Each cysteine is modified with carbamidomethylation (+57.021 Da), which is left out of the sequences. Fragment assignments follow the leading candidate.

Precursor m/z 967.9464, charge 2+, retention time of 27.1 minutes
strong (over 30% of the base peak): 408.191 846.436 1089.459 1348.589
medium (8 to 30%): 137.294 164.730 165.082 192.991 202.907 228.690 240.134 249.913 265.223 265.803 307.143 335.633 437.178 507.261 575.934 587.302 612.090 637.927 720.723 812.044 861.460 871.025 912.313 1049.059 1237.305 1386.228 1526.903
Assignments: 307.143 is y2 +CK | 408.191 is y3 +T | 507.261 is y4 +V | 846.436 is y7 +PEL | 1348.589 is y11 | 587.302 is b5 | 1089.459 is b9 | 240.134 is b2-H2O
What it could be:
- KETEVEEEDPELVTCK (90%)
Calculated monoisotopic mass: 1933.8827 Da | Mass error: -2.3 ppm | Backbone bonds with an ion: 5 of 15 | Measured neutral mass: 1933.878 Da | Order not shown by the fragments: K1-V5, E6-D9, P10-L12, C15-K16

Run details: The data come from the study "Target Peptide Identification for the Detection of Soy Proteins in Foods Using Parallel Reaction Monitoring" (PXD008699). Species sampled: Glycine max. Experimental condition: material: seed (soy ingredient); extract: Tris-HCl urea DTT PVPP buffer, tryptic digest. Digestion enzyme: trypsin. Setup: Q Exactive, HCD.